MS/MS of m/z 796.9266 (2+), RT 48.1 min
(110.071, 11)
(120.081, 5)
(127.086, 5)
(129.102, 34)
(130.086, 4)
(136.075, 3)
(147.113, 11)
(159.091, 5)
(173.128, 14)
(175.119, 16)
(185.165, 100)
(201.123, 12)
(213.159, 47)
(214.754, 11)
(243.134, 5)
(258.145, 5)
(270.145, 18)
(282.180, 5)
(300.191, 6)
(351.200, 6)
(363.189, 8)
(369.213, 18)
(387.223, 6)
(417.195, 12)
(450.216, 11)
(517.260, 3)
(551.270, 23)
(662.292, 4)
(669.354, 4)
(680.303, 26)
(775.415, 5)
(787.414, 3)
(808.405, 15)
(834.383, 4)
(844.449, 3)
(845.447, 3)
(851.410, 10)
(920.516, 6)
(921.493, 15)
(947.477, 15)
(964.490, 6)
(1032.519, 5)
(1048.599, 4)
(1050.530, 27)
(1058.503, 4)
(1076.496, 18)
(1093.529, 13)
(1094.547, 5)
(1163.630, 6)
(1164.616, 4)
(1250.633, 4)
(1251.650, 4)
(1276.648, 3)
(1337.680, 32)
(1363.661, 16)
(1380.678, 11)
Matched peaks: 147.113 y1 | 363.189 y3 | 450.216 y4 | 551.270 y5 | 680.303 y6 | 851.410 y7 | 964.490 y8 | 1093.529 y9 | 1380.678 y12 | 213.159 b2 | 300.191 b3 | 387.223 b4 | 129.102 y1-H2O | 130.086 y1-NH3 | 258.145 y2-H2O | 662.292 y6-H2O | 834.383 y7-NH3 | 947.477 y8-NH3 | 1076.496 y9-NH3 | 1363.661 y12-NH3 | 282.180 b3-H2O | 369.213 b4-H2O | 185.165 a2 | 173.128 int IS-CO | 201.123 int IS | 243.134 int IE | 417.195 int SSIE
Top candidate: VISSIELK[Carbamyl]ETSSEK
How sure: very likely, 90%
Formula: C67H117N17O27
Calculated monoisotopic mass: 1591.8305 Da
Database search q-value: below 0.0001
Organism: Dreissena polymorpha
Precursor neutral mass: 1591.839 Da
Residues the ladder does not order: V1-I2, S12-E13

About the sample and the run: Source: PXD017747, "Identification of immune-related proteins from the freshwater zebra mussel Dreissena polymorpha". The sample under study is from Dreissena polymorpha. The proteins had been digested by trypsin. The mass spectrometer used for acquisition was Q Exactive HF.